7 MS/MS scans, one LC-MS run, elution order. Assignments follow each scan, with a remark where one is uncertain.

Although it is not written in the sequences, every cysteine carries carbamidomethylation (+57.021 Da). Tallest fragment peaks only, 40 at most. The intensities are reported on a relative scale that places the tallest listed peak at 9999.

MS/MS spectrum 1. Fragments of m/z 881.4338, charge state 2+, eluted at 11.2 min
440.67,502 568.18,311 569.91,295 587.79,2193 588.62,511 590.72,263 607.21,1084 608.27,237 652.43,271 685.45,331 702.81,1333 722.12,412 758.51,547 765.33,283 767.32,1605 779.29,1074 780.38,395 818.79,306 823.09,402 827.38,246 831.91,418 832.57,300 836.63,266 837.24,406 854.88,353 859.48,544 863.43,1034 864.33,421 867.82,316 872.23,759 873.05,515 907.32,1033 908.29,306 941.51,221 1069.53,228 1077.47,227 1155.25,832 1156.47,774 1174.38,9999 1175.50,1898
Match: VEETEPGIKGDTASGGSK, 99%
Monoisotopic mass: 1760.8428 Da | Precursor mass error: +5.8 ppm | Matched intensity: 72% | Bond coverage: 10 of 17 | Protein: Elongation factor P (efp, A0A2T5IKH2) | Stretches of unproven order: G7-I8, T12-K18
Assigned peaks: 1174.38 y13; 587.79 y13²⁺; 1175.50 y13 isotope; 767.32 y16²⁺; 702.81 y15²⁺; 607.21 y7; 779.29 y9; 907.32 y10; 1155.25 b11; 831.91 y17²⁺; 722.12 y8; 837.24 b8-H2O; 780.38 y9 isotope; 908.29 y10 isotope; 652.43 y14²⁺; 827.38 a8; 608.27 y7 isotope; 1077.47 y12

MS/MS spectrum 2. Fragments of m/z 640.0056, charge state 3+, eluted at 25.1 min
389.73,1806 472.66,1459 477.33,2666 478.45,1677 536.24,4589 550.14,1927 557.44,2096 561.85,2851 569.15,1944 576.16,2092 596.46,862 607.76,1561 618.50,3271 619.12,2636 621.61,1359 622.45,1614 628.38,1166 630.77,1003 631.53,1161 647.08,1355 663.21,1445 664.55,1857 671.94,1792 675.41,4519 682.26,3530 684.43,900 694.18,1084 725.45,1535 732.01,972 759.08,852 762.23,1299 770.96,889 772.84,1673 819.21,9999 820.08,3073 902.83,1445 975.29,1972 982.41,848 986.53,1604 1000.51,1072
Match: IDKIVINM(+15.99)GVGDAVS(+27.99)NTK, 50% or IDKIVINM(+15.99)GVGDAVSNT(+27.99)K, 35%
The fragments leave the site open.
Protein: Large ribosomal subunit protein uL5 (rplE, A0A2T5IP92)
Assigned peaks for the leading candidate: 819.21 y8; 675.41 y13²⁺; 682.26 b6; 618.50 y12²⁺; 820.08 y8 isotope; 561.85 y11²⁺; 576.16 y5; 975.29 y10; 569.15 b5; 550.14 b10²⁺; 671.94 b13²⁺; 902.83 y17²⁺; 647.08 y6; 762.23 y7; 1000.51 b9; 982.41 b9-H2O

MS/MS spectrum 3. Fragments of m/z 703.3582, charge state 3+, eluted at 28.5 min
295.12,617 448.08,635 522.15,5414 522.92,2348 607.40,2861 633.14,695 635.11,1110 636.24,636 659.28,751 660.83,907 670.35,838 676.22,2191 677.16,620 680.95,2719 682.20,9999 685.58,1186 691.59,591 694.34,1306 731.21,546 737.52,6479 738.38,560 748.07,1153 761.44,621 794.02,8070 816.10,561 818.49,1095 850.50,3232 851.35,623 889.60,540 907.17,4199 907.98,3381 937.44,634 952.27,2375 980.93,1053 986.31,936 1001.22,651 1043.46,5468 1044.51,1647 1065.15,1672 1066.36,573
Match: MM(+31.99)NLIIM(+15.99)GLPGAGKGTQAEK, 55% or M(+31.99)MNLIIM(+15.99)GLPGAGKGTQAEK, 35%
The fragments leave the site open.
Protein: Adenylate kinase (adk, A0A2T5IP74)
Assigned peaks for the leading candidate: 794.02 y16²⁺; 737.52 y15²⁺; 1043.46 y11; 522.15 b4 or y11²⁺; 907.17 y18²⁺; 850.50 y17²⁺; 607.40 y13²⁺; 680.95 y14²⁺; 952.27 b8; 1065.15 b9; 1044.51 y11 isotope; 748.07 b6; 635.11 b5; 818.49 y8; 633.14 y6; 761.44 y7; 295.12 b2; 731.21 b6-NH3

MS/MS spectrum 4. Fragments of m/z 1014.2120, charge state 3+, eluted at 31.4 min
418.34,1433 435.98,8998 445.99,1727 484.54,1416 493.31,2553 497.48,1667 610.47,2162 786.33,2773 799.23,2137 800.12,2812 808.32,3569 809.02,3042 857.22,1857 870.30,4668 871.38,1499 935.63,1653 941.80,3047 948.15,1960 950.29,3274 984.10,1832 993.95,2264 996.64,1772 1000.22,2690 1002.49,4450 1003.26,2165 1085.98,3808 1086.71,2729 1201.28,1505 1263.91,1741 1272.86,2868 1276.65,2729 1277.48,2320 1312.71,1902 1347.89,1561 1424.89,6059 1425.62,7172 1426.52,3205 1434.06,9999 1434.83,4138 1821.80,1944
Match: SLQAAGLEVTAIRDVTPVPHN(+0.98)GCRPPKR, 85%
Monoisotopic mass: 3039.6036 Da | Precursor mass error: +3.5 ppm | Matched intensity: 57% | Bond coverage: 7 of 27 | Protein: Small ribosomal subunit protein uS11 (rpsK, A0A2T5IP70) | Stretches of unproven order: S1-V9, T10-D14, V15-V18, P19-H20, G22-R24, P25-K27
Assigned peaks: 1434.06 b27²⁺; 435.98 y7²⁺; 1425.62 b14; 1424.89 b27-H2O²⁺; 870.30 y7; 1085.98 b21²⁺; 808.32 y14²⁺; 1426.52 b14 isotope; 1272.86 b24²⁺; 1086.71 y19²⁺; 1276.65 y23-H2O²⁺; 493.31 y8²⁺; 610.47 y10²⁺; 1821.80 b18; 1263.91 b24-H2O²⁺; 497.48 y4; 1347.89 y25-H2O²⁺; 871.38 y7 isotope

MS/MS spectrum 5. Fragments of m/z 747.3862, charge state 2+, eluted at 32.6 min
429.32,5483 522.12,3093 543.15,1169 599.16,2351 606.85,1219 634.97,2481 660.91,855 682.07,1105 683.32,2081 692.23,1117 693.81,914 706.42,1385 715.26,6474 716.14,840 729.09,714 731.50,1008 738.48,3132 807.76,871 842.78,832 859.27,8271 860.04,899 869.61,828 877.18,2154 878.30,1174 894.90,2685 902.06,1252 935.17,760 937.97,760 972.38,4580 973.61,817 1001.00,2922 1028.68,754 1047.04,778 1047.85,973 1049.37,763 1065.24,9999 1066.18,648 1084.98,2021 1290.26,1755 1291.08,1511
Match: MM(+31.99)NLIIM(+15.99)GLPGAGK, 30% or M(+31.99)MNLIIM(+15.99)GLPGAGK, 10%
The fragments leave the site open.
Assigned peaks for the leading candidate: 1065.24 b9; 859.27 y9; 429.32 y5; 972.38 y10; 738.48 p-H2O²⁺; 522.12 b4; 634.97 b5; 599.16 y7; 877.18 b7-H2O; 1290.26 b12; 1291.08 b12 isotope; 543.15 y11²⁺; 682.07 y13²⁺; 935.17 b8-NH3; 729.09 y8-NH3; 1066.18 b9 isotope

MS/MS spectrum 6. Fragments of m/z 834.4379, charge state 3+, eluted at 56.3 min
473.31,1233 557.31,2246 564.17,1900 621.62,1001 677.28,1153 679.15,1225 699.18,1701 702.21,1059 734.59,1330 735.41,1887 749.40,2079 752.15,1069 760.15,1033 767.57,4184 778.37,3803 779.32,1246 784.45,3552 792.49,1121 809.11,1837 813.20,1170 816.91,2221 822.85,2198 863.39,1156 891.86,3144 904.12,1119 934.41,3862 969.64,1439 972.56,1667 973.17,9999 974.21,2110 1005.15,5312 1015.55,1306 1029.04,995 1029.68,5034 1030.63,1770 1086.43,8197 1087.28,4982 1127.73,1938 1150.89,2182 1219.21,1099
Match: SNKNIYAQLIDDVAGVTLASASTK with a sodium ion in place of a proton (+21.982 Da) (unlocalised), 90%
Protein: Large ribosomal subunit protein uL18 (rplR, A0A2T5IP88)
Assigned peaks: 973.17 y19²⁺; 1086.43 y21²⁺; 1005.15 b19²⁺; 1029.68 y20²⁺; 767.57 y22³⁺; 934.41 y10; 778.37 y8; 784.45 b14²⁺; 891.86 y18²⁺; 557.31 b5; 1150.89 y22²⁺; 1127.73 b22²⁺; 564.17 y6; 735.41 y15²⁺; 699.18 b12²⁺; 969.64 b18²⁺; 779.32 y8 isotope; 679.15 y14²⁺; 813.20 b15²⁺; 677.28 y7; 702.21 b6-H2O

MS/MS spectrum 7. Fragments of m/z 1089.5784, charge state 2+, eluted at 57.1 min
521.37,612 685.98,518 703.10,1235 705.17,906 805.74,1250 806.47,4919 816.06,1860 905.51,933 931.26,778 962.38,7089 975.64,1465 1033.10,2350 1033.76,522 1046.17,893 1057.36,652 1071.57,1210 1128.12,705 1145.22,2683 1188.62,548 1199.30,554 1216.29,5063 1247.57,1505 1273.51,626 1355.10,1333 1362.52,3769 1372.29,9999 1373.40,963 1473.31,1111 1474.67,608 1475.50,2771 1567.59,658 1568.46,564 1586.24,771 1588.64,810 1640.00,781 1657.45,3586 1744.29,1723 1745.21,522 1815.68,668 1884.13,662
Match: NIYAQLIDDVAGVTLASAS(+27.99)TK, 35% or NIYAQLIDDVAGVTLAS(+27.99)ASTK, 25% or NIYAQLIDDVAGVTLASAST(+27.99)K, 25%
The fragments leave the site open.
Protein: Large ribosomal subunit protein uL18 (rplR, A0A2T5IP88)
Assigned peaks for the leading candidate: 1372.29 b13; 962.38 y10; 1216.29 b11; 806.47 y8; 1362.52 y14; 1657.45 b16; 1475.50 y15; 1145.22 b10; 1033.10 y11; 816.06 b7; 1247.57 y13; 975.64 y19²⁺; 703.10 b6; 1473.31 b14; 1373.40 b13 isotope; 905.51 y9; 705.17 y7; 1046.17 b9; 1588.64 y16; 931.26 b8; 1128.12 b10-NH3; 1815.68 b18; 1273.51 b12; 1199.30 b11-NH3; 685.98 b6-NH3

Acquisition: Taxon: Trichococcus patagoniensis. Sample details: strain: DSM 18806T; material: cells; treatment: growth at 0 °C; extract: French press lysate, in-gel tryptic digest; fraction: gel slice d. The proteins were cleaved with trypsin. These are CID spectra acquired on LTQ Orbitrap. Low-resolution MS/MS; allow 0.5 m/z on fragment masses.